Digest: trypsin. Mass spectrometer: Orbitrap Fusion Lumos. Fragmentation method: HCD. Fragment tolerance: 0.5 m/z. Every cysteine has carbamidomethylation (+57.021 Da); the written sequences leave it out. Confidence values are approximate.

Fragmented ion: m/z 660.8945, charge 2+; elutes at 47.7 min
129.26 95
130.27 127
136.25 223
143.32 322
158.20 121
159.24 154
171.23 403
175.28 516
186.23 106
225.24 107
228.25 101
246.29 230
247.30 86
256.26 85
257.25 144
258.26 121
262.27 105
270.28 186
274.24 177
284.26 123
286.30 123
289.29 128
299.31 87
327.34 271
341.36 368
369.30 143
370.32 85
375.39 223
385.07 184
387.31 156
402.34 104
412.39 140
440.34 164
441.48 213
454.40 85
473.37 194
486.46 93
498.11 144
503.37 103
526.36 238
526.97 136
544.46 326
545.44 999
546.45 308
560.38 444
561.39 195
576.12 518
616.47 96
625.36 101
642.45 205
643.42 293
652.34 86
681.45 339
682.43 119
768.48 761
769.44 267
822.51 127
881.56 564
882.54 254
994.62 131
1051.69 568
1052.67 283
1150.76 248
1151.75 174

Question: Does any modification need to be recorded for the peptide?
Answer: No, there is none to report.

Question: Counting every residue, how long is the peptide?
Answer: The peptide has 14 residues.

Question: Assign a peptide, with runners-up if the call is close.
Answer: AVVGLLSHAALGGR
Match confidence: near certain, 99%
Runners-up: none

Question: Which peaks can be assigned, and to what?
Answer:
y1: 175.28
y3: 289.29
y4: 402.34
y5: 473.37
y6: 544.46
y7: 681.45
y7^2+: 341.36
y8: 768.48
y8^2+: 385.07
y9: 881.56
y9^2+: 441.48
y10: 994.62
y10^2+: 498.11
y11: 1051.69
y12: 1150.76
y12^2+: 576.12
b2: 171.23
b3: 270.28
b4: 327.34
b5: 440.34
b12^2+: 545.44
y1-NH3: 158.20
a2: 143.32
a4: 299.31
a5: 412.39
y6-H2O or y11^2+: 526.36
y7 iso1: 682.43
y8 iso1: 769.44
y9 iso1: 882.54
y11 iso1: 1052.67
y12 iso1: 1151.75

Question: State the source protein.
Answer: LicD/FKTN/FKRP nucleotidyltransferase domain-containing protein (Tb11.01.6180, Q381Y0), residues 263 to 276.

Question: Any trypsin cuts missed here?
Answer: Zero.

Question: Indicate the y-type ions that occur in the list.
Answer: y1, y3, y4, y5, y6, y7, y8, y9, y10, y11 and y12.

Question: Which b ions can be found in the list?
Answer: b2, b3, b4, b5 and b12.